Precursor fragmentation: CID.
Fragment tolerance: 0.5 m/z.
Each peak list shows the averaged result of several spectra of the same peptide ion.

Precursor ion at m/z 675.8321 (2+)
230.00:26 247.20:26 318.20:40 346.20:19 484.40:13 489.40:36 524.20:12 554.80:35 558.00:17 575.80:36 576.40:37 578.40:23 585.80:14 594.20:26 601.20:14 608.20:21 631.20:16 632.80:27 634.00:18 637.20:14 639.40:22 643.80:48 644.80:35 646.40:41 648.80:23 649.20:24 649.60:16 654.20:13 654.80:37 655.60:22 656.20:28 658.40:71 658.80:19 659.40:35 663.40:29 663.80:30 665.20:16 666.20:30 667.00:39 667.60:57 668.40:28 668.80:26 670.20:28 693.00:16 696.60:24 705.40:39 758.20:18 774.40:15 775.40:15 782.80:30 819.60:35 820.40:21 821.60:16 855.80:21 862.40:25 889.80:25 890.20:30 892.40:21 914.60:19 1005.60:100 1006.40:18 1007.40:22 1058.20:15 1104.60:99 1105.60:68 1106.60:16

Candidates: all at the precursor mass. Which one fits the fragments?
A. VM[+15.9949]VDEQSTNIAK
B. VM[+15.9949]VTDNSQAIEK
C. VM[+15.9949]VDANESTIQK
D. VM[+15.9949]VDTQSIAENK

VM[+15.9949]VDANESTIQK, listed as C.

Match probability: 0.99
What each peak is:
  247.20 b_2
  318.20 a_3
  346.20 b_3
  489.40 y_4
  576.40 y_5
  646.40 b_6
  667.00 precursor-H2O++
  705.40 y_6
  775.40 b_7
  819.60 y_7
  820.40 y_7 13C
  862.40 b_8
  1005.60 y_9
  1006.40 y_9 13C
  1104.60 y_10
  1105.60 y_10 13C